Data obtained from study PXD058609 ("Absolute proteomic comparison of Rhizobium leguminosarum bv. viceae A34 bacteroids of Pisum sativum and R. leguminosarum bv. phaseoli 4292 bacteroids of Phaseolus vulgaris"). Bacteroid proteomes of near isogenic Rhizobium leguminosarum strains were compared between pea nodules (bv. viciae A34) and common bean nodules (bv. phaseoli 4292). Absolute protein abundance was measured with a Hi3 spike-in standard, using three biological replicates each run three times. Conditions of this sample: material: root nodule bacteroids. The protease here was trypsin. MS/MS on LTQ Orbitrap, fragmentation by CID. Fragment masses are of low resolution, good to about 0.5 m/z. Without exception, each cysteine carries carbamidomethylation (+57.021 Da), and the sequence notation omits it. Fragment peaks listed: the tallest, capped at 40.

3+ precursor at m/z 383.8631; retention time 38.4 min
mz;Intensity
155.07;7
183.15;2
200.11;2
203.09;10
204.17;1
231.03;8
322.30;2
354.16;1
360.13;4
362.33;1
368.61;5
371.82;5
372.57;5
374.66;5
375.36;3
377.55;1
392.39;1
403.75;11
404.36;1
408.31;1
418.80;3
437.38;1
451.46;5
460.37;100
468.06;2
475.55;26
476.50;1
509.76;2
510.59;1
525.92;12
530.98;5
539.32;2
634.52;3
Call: VMISGYHGTGK
Estimated confidence: confident
PTMs: none | Mass error: +2.3 ppm | Bonds covered: 4 of 10 | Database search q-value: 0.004 | Neutral mass: 1148.567 Da
Annotated peaks: 203.09 = a2+ | 231.03 = b2+ | 360.13 = y7++ | 403.75 = y8++ | 460.37 = y9++ | 525.92 = y10++